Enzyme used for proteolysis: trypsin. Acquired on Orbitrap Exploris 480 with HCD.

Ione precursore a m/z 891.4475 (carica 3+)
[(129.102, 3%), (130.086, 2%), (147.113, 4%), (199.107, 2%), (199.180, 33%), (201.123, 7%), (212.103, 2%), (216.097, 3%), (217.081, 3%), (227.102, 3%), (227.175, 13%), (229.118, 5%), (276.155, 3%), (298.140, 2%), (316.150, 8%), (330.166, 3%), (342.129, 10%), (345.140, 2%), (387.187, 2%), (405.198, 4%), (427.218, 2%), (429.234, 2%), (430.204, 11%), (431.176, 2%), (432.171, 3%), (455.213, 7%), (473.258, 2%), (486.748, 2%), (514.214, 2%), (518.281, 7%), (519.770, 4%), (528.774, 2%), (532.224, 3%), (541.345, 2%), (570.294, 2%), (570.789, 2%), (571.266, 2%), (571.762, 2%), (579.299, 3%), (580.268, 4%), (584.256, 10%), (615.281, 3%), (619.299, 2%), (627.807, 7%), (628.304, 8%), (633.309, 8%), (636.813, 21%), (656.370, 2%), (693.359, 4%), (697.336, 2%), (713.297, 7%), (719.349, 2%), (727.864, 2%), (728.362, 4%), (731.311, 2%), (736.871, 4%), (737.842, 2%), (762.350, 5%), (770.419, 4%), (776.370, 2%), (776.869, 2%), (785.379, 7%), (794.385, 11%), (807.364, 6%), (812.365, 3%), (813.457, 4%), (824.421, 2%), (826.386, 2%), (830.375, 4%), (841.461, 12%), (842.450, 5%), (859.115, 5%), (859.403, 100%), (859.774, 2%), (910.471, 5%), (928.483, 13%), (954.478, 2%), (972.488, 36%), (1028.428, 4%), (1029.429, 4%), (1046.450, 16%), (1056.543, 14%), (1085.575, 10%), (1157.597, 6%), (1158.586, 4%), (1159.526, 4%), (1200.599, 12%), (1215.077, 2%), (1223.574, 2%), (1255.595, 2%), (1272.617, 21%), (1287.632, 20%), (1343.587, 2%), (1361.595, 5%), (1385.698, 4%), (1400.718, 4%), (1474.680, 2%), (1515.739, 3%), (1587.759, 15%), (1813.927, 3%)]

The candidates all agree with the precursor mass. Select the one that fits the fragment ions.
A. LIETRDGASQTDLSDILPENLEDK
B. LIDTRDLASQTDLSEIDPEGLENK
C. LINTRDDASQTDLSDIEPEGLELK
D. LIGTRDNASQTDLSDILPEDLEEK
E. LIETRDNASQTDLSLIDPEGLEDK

Candidate D, LIGTRDNASQTDLSDILPEDLEEK.

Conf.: 0.99
Peak labels:
y1-H2O: 129.10
y1-NH3: 130.09
y1: 147.11
int(PE-CO): 199.11
a2: 199.18
int(LS): 201.12
int(SQ): 216.10
int(TD): 217.08
int(PE): 227.10
b2: 227.18
int(DL): 229.12
y2: 276.16
int(DLS-H2O): 298.14
int(DLS): 316.15
int(TDL): 330.17
int(PED): 342.13
int(QTD): 345.14
y3-H2O: 387.19
y3: 405.20
int(LSDI): 429.23
y7++: 430.20
int(DLSD): 431.18
int(SQTD): 432.17
int(LPED): 455.21
y8++: 486.75
y4: 518.28
b10-H2O++: 519.77
b10++: 528.77
b5: 541.35
b11-H2O++: 570.29
b11-NH3++: 570.79
b11++: 579.30
int(PEDLE): 584.26
b12-H2O++: 627.81
b12-NH3++: 628.30
y5: 633.31
b12++: 636.81
b6: 656.37
b13++: 693.36
int(PEDLEE): 713.30
b14-H2O++: 727.86
b14-NH3++: 728.36
b14++: 736.87
y6: 762.35
b7: 770.42
b15-H2O++: 785.38
b15++: 794.39
b8-NH3: 824.42
y7: 859.40
b9-H2O: 910.47
b9: 928.48
y8-H2O: 954.48
y8: 972.49
b10: 1056.54
y9: 1085.58
b11: 1157.60
y10: 1200.60
y22-NH3++: 1215.08
y22++: 1223.57
b12-NH3: 1255.60
b12: 1272.62
y11: 1287.63
b13: 1385.70
y12: 1400.72
y13: 1515.74
b15: 1587.76
b17: 1813.93